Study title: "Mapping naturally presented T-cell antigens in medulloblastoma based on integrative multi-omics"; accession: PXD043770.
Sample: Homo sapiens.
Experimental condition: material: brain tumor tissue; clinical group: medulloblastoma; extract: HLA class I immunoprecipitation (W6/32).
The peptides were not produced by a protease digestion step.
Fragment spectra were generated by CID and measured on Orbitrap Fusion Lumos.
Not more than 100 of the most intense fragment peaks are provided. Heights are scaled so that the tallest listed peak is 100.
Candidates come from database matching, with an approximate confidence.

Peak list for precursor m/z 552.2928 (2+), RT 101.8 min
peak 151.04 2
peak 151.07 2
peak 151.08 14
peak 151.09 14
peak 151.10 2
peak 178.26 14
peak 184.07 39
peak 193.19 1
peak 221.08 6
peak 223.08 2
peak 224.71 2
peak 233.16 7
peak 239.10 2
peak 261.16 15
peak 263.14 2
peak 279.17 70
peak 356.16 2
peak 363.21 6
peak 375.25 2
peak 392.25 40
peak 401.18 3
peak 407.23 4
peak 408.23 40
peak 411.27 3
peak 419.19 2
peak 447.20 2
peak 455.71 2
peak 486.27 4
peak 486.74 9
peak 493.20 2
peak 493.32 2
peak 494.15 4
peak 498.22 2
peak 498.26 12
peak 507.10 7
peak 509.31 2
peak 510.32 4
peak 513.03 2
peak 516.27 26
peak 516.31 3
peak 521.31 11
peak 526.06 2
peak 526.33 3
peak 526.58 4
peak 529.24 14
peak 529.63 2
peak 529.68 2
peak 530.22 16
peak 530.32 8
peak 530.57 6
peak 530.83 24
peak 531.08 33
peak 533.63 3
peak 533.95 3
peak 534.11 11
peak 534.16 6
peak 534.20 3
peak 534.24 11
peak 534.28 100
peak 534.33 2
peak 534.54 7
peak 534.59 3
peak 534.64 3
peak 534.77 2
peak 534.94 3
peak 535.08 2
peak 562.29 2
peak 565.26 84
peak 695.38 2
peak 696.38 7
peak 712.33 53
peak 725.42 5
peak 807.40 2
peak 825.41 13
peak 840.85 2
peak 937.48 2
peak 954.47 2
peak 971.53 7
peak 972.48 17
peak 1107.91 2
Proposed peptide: SYQSVFLFL, 0.90 / SGVASYFIFL, 0.05
The evidence is split between these peptides.
Chemical formula: C55H78N10O14; Calculated mass: 1102.5699 Da; Mass error: +1.0 ppm; Intensity explained: 41%; Bonds covered: 5 of 8; Source protein: Integral membrane protein GPR137B (GPR137B, O60478); Protein positions: 76-84; Organism: Homo sapiens; Order taken from the database: S1-Q3, S4-V5
Annotation (first sequence): y2-H2O (261.16) | y2 (279.17) | y3 (392.25) | internal-FLF (408.23) | y4-H2O (521.31) | b5 (565.26) | b6 (712.33) | y6 (725.42) | b7-H2O (807.40) | b7 (825.41) | b8-H2O (954.47) | b8 (972.48)